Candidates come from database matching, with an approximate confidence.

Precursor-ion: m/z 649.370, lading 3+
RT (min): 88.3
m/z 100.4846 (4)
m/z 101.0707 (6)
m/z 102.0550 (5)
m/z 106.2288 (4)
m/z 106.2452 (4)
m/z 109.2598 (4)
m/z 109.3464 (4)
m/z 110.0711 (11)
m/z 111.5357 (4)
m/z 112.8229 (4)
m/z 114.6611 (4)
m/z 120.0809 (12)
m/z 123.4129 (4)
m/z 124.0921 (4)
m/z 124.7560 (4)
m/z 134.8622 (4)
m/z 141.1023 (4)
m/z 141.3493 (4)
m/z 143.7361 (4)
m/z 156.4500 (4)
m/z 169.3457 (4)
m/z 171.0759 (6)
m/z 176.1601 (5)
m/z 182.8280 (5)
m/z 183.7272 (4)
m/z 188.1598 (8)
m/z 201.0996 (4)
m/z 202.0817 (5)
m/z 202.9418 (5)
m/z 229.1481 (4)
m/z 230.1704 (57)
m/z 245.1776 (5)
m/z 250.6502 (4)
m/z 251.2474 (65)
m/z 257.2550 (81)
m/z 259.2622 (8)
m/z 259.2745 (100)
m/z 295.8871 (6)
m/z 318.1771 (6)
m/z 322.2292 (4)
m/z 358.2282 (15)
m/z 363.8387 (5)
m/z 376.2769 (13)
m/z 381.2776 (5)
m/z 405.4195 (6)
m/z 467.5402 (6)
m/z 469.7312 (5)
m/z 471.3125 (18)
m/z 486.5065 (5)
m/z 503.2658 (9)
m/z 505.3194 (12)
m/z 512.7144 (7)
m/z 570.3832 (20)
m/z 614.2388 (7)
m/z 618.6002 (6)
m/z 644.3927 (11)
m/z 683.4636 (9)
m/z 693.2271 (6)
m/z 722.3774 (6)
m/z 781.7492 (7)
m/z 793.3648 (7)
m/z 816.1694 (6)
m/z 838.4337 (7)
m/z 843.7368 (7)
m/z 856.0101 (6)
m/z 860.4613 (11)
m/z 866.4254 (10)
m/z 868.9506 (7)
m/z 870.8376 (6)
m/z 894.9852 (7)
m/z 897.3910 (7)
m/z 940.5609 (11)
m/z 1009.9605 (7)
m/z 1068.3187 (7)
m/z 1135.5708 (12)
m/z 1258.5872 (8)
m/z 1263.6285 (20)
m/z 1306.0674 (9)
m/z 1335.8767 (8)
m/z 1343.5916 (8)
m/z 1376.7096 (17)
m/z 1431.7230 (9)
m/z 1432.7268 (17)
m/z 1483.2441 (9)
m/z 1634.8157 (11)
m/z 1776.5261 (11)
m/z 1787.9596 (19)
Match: (+229.16)-QLVLQEETDREK(+229.16) - 99%
Modifications: a TMT 6/10/11-plex tag on the N-terminus and a TMT 6/10/11-plex tag on K12 | Formula: C78[13C]8H146N20[15N]2O28 | Intensity explained: 26% | Bond coverage: 8 of 11 | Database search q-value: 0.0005 | Protein: Band 7 domain-containing protein (MGAL_10B075860, A0A8B6FG62) | Neutral mass: 1945.088 Da | Residues whose order the peaks leave open: E7-R10
Ions assigned: [(101.0707, "imm(Q)"), (102.0550, "imm(E)"), (230.1704, "tag ion"), (358.2282, "b(1)"), (376.2769, "y(1)"), (471.3125, "b(2)"), (505.3194, "y(2)"), (570.3832, "b(3)"), (644.3927, "y(3)-17"), (683.4636, "b(4)"), (860.4613, "y(5)-17"), (940.5609, "b(6)"), (1135.5708, "y(7)"), (1263.6285, "y(8)"), (1376.7096, "y(9)")]

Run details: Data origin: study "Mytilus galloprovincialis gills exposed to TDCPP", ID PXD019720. Sample origin: Mytilus galloprovincialis. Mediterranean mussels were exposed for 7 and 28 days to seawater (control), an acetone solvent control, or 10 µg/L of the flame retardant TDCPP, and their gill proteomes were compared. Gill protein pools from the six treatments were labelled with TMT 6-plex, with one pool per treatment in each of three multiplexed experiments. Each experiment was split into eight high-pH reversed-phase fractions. Sample conditions: run type: fraction series; material: gills; mixed conditions: control, solvent control (acetone) and TDCPP 10 µg/L at 7 and 28 days; extract: high pH reversed-phase peptide fraction; fraction: fraction 3. The peptides come from proteins digested with trypsin. The mass spectrometer was LTQ Orbitrap Elite.